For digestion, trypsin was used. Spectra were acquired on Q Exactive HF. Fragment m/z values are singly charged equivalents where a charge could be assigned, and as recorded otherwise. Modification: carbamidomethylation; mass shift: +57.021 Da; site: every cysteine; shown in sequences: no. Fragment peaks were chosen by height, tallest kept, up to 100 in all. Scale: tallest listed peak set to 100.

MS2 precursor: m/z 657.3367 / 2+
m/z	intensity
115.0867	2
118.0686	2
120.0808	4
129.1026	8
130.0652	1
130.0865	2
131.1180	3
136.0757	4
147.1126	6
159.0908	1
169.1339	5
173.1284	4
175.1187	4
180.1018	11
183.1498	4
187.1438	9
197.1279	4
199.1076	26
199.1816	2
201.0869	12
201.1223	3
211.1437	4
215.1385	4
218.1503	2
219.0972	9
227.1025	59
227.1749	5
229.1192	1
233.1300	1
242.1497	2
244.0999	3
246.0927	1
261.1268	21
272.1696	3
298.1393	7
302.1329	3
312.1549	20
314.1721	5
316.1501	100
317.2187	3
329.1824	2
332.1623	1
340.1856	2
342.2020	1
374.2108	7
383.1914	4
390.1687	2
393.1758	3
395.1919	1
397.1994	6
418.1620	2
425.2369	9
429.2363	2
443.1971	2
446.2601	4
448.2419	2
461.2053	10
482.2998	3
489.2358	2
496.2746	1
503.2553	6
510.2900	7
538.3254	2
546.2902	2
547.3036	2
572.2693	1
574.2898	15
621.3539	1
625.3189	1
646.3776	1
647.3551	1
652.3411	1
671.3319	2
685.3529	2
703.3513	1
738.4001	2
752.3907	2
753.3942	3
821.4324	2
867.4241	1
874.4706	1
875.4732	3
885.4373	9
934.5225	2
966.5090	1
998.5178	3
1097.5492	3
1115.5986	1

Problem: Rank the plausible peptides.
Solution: LM(ox)IEAPVDLPEA
Confidence: 0.99

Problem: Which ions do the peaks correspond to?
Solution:
197.1279 → b2-CH4SO
201.0869 → y2-H2O
219.0972 → y2
233.1300 → a2
261.1268 → b2
298.1393 → y3-H2O
312.1549 → int. PVD
314.1721 → int. IEA
316.1501 → y3
340.1856 → int. LPE
374.2108 → b3
383.1914 → int. APVD
390.1687 → int. M(ox)IE
425.2369 → int. PVDL
429.2363 → y4
461.2053 → int. M(ox)IEA
503.2553 → b4
510.2900 → b5-CH4SO
574.2898 → b5
625.3189 → y6-H2O
867.4241 → b8-H2O
885.4373 → b8
934.5225 → b9-CH4SO
998.5178 → b9

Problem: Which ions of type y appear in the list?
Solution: y2, y3 and y4.